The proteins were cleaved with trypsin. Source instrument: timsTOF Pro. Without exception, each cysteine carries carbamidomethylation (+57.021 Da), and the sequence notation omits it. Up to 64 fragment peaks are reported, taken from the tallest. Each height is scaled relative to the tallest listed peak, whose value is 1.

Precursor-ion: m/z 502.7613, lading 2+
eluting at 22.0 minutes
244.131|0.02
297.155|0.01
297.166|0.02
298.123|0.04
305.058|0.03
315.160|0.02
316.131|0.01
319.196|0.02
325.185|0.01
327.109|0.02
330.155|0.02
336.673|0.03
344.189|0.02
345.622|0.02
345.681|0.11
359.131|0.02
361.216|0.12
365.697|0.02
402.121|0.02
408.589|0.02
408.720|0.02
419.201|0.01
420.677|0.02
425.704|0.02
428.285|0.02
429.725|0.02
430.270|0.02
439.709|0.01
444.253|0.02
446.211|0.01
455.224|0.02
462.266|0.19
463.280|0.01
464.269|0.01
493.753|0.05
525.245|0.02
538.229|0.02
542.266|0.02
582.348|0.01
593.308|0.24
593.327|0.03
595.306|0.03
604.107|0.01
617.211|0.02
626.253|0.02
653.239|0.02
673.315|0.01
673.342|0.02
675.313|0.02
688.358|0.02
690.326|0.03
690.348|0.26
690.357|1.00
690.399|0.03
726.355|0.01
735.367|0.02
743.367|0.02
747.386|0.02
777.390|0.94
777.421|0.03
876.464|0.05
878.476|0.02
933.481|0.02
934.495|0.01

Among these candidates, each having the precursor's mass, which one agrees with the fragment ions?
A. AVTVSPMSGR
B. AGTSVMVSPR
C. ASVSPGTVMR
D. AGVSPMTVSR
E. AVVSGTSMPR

D = AGVSPMTVSR.

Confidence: 99%
Marked peaks:
690.357 → y6
777.390 → y7
593.308 → y5
462.266 → y4
361.216 → y3
345.681 → y6++
876.464 → y8
493.753 → p-H2O++
298.123 → SPM-H2O internal
336.673 → y6-H2O++
429.725 → y8-H2O++
525.245 → b6-H2O
673.342 → y6-NH3
933.481 → y9
743.367 → b8
344.189 → y3-NH3
444.253 → y4-H2O
315.160 → b4
316.131 → SPM internal
297.155 → y5++